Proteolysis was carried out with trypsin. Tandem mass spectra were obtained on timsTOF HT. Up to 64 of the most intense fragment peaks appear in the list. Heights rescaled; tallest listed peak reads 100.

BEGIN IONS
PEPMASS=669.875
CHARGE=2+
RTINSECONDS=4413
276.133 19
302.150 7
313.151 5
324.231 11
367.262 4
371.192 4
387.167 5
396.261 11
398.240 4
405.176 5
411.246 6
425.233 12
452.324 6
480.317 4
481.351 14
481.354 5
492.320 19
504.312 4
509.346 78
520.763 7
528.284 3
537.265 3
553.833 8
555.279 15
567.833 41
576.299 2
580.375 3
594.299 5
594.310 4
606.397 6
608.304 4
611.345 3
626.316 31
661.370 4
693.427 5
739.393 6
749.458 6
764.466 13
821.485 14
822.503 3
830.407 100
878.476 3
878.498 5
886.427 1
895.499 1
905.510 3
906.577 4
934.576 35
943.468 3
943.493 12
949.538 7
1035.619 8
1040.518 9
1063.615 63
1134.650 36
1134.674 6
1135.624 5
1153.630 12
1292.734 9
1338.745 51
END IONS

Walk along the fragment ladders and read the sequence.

The uncharged mass of the precursor at m/z 669.875 (2+) is 1337.735 Da.

y series, reading in from the C-terminus, initial value water plus a proton (19.018):
y2 276.133: +257.115 = a gap that could be A + W, or E + Q
y3 405.176: +129.043 = E
y ion 830.407: +425.231 = a gap, not read here
y ion 943.493: +113.086 = L/I
y ion 1153.630: +210.137 = a gap that could be L/I + P
Last y -> MH+ (whole peptide): 185.11 = a gap that could be G + K

b ions in order from the N-terminus, measured from a proton (1.007):
b ion 396.261: +395.254 = a gap, not read here
b ion 509.346: +113.085 = L/I
b ion 606.397: +97.051 = P
b ion 693.427: +87.030 = S
b ion 764.466: +71.039 = A
b ion 821.485: +57.019 = G
b ion 934.576: +113.091 = L/I
b ion 1063.615: +129.039 = E
b ion 1134.650: +71.035 = A
MH+ less water exceeds the last b ion by 186.08, corresponding to W

So far the sequence reads {185.11}{210.137}LPSAGLEAW, with masses in place of the unread parts. Mass does not tell L from I, so L stands for either.

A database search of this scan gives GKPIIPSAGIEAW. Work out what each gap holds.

185.11: GK, 185.116 by calculation
210.137: PI, 210.137 by calculation
The whole peptide comes to 1337.734 Da, against 1337.735 measured.

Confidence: 0.99
Annotation:
276.13	y2
313.15	int. PSAG
324.23	int. PII
371.19	int. AGIE
387.17	y3-H2O
396.26	b4
405.18	y3
411.25	b9++
452.32	int. KPII
481.35	a5
492.32	b5-NH3
509.35	b5
555.28	int. PSAGIE
567.83	b12++
606.40	b6
661.37	p-NH3++
693.43	b7
764.47	b8
821.49	b9
830.41	y8
906.58	a10
934.58	b10
943.49	y9
1035.62	a11
1063.62	b11
1134.65	b12
1135.62	y11-H2O
1153.63	y11
1338.75	p